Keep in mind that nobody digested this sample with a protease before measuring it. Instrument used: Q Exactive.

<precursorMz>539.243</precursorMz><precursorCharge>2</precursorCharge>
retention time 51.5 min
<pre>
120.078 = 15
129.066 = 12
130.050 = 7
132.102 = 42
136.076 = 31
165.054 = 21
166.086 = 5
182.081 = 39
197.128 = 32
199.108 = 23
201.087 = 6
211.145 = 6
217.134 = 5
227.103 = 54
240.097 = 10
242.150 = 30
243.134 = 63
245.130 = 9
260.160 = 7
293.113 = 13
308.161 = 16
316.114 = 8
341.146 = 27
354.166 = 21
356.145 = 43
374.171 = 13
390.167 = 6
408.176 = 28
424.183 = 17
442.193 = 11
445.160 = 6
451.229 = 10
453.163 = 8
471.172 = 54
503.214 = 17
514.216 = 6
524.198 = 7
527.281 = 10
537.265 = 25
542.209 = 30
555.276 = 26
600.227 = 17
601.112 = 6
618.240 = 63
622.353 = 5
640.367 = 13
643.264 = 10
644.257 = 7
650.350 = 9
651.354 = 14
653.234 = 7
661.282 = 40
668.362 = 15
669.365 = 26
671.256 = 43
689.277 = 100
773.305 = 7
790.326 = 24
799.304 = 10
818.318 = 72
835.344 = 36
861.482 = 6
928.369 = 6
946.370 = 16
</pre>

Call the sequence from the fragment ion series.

From precursor m/z 539.243 and charge 2+, the neutral mass comes to 1076.471 Da.

b ions read from the N-terminal end; the starting point is a proton (1.007):
b2 245.130: +244.123 = a gap that could be F + P, or L/I + M
b3 374.171: +129.041 = E
b4 503.214: +129.043 = E
b5 618.240: +115.026 = D
b6 689.277: +71.037 = A
b7 818.318: +129.041 = E
b8 946.370: +128.052 = Q
MH+ - H2O - last b ion: 113.10 = L/I

What the steps support is (244.123 Da)EEDAEQL; they leave the rest open. L is written for L/I.

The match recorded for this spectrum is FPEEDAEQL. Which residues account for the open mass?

- FP: calculated 244.121, observed 244.123
Total: 1076.466 Da calculated, 1076.471 Da from the precursor.

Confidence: 95%
Fragment ions: 132.102 y_1 +L | 260.160 y_2 +Q | 245.130 b_2 +FP | 374.171 b_3 +E | 503.214 b_4 +E | 618.240 b_5 +D | 689.277 b_6 +A | 818.318 b_7 +E | 946.370 b_8 +Q | 242.150 y_2-H2O | 243.134 y_2-NH3 | 600.227 b_5-H2O | 928.369 b_8-H2O | 217.134 a_2 | 661.282 a_6 | 790.326 a_7 | 316.114 EDA internal | 356.145 PEE internal | 471.172 PEED internal | 542.209 PEEDA internal | 671.256 PEEDAE internal